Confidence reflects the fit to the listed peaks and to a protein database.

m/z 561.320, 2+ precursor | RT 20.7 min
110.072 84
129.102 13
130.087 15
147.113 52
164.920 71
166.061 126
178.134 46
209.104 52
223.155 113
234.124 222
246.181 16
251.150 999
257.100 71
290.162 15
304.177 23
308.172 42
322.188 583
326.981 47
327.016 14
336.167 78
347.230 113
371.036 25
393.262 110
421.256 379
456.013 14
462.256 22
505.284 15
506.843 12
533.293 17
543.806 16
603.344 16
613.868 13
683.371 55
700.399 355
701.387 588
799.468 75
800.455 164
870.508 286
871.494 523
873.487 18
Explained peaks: 147.113 (y1); 246.181 (y2); 347.230 (y3); 462.256 (y4); 533.293 (y5); 701.387 (y7); 800.455 (y8); 871.494 (y9); 251.150 (b2); 322.188 (b3); 421.256 (b4); 129.102 (y1-H2O); 130.087 (y1-NH3); 683.371 (y7-H2O); 304.177 (b3-H2O); 223.155 (a2); 393.262 (a4); 209.104 (int HA); 308.172 (int HAV); 110.072 (immonium H)
Best match: LHAVPAAN(deam)TVK
Chance of being right: 99%
Mods: deamidation on N8
Elemental formula: C50H84N14O15
Theoretical neutral mass: 1120.6241 Da
Explained intensity: 72%
Species: Homo sapiens

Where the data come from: Biological source: Homo sapiens. Digestion: trypsin. Acquired with HCD fragmentation.